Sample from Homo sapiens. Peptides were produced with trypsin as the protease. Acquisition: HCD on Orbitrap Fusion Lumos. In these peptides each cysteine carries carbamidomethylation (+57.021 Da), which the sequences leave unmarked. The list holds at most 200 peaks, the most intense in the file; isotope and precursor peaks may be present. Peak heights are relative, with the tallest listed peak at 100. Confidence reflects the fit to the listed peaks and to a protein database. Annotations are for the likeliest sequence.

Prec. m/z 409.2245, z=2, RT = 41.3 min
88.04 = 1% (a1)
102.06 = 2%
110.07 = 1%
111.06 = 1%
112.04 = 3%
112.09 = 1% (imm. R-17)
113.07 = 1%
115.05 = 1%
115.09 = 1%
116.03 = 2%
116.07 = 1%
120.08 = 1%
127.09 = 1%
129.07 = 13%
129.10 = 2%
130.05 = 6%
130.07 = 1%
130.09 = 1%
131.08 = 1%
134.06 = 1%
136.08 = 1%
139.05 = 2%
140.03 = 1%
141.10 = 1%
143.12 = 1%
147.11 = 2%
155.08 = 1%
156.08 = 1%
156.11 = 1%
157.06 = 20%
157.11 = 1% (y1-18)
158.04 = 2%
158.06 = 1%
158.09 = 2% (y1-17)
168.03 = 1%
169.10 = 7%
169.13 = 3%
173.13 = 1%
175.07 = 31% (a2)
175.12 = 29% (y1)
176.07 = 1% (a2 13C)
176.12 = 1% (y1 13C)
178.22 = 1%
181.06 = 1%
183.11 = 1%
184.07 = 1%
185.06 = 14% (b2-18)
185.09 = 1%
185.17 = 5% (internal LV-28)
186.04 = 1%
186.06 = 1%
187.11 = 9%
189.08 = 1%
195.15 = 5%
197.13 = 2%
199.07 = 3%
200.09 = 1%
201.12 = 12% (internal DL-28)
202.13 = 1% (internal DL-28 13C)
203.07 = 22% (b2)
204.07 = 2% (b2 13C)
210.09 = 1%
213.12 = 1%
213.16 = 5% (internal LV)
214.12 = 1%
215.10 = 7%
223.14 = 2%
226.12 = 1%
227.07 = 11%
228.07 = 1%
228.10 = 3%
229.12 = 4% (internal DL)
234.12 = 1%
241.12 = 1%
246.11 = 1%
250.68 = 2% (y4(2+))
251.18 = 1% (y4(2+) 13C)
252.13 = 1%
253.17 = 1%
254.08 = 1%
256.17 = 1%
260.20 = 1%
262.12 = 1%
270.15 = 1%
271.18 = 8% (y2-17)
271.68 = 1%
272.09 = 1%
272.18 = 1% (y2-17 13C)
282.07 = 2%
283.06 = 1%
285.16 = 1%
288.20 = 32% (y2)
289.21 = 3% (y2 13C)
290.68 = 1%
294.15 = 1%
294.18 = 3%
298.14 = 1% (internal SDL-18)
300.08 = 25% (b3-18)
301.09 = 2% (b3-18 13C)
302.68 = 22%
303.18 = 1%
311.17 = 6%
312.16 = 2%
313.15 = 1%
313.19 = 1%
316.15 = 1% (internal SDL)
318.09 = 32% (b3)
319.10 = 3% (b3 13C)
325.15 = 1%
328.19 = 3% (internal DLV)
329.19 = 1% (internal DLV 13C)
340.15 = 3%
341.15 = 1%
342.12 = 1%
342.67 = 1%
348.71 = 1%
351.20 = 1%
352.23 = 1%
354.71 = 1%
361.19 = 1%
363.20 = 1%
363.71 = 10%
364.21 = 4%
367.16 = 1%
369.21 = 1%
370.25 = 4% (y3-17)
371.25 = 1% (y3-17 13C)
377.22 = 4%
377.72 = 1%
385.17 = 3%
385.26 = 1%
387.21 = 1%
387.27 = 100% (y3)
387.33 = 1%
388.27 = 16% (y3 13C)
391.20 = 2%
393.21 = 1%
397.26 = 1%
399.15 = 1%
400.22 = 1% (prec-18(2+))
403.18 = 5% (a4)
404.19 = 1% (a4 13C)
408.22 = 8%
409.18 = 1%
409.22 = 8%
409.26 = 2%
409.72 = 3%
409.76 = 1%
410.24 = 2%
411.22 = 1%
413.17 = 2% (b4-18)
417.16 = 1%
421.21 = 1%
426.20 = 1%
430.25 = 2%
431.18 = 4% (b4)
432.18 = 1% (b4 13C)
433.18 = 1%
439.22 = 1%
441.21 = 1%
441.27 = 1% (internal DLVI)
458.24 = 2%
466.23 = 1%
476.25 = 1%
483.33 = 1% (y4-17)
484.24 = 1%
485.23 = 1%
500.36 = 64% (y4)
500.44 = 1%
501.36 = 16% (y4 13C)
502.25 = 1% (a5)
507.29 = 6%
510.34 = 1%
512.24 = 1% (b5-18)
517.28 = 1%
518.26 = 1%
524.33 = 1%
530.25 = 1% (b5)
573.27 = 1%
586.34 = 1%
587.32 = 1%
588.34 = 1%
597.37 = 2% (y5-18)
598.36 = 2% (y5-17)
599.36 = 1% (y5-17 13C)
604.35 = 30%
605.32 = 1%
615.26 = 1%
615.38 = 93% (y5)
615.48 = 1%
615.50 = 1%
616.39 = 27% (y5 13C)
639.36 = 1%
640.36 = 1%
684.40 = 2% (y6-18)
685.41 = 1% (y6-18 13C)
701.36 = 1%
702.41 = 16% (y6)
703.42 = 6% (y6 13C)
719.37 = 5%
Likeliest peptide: DSDLVIR 60%; DSDVLIR 15%
Measured neutral mass: 816.434 Da